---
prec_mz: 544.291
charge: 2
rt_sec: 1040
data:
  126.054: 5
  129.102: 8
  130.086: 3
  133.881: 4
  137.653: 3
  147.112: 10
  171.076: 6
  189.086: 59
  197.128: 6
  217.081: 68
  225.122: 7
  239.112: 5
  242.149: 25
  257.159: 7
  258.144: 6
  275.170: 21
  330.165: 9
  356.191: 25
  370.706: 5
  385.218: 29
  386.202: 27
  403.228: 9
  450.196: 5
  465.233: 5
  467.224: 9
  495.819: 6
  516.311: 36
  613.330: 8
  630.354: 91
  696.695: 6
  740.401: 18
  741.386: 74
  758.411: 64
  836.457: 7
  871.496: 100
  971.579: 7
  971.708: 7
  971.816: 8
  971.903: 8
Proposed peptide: SELQNLQQK (confident)
Elemental formula: C45H78N14O17; Calculated monoisotopic mass: 1086.5669 Da; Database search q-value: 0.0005
Explained peaks: y1 = 147.112 | y2 = 275.170 | y3 = 403.228 | y4 = 516.311 | y5 = 630.354 | y6 = 758.411 | y7 = 871.496 | b2 = 217.081 | b3 = 330.165 | y1-H2O = 129.102 | y1-NH3 = 130.086 | y2-H2O = 257.159 | y2-NH3 = 258.144 | y3-H2O = 385.218 | y3-NH3 = 386.202 | y5-NH3 = 613.330 | y6-NH3 = 741.386 | a2 = 189.086 | int. LQ = 242.149 | int. LQN = 356.191

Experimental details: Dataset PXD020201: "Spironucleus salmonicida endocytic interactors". Source organism: Spironucleus salmonicida. Recorded for this sample: extract: native anti-HA co-immunoprecipitation eluate. The protease used was trypsin. Data were collected on Orbitrap Fusion Lumos.